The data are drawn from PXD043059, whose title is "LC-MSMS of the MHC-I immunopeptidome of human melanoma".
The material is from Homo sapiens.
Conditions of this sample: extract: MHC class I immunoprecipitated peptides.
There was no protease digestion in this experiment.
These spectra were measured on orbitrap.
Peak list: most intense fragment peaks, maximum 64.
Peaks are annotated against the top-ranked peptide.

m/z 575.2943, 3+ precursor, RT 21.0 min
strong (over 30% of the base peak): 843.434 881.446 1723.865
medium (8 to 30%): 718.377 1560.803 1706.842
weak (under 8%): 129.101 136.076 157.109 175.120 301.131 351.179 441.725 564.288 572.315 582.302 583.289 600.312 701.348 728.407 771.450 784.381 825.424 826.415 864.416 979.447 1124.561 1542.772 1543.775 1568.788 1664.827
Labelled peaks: {"718.38": "y5", "881.45": "y6 +Y", "1124.56": "y8 +KD", "784.38": "y12²⁺", "600.31": "b5", "728.41": "b6 +K", "843.43": "b7 +D", "564.29": "y4-NH3", "701.35": "y5-NH3", "351.18": "y5-NH3²⁺", "864.42": "y6-NH3", "979.45": "y7-NH3", "582.30": "b5-H2O", "583.29": "b5-NH3", "825.42": "b7-H2O", "826.42": "b7-NH3", "572.32": "a5", "1723.87": "parent", "301.13": "internal YH", "136.08": "Imm-Y"}
Candidate sequences:
#1 RSINEKDYHSRRY [near certain]
Modified residues: none
Formula: C73H114N26O23
Calculated monoisotopic mass: 1722.8550 Da
Mass error: +3.5 ppm
Explained intensity: 79%
Cleavages seen: 5 of 12
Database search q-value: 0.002
From protein: Dual specificity protein kinase CLK1 (CLK1, P49759)
Measured neutral mass: 1722.861 Da
Residues whose order the peaks leave open: S2-E5, H9-Y13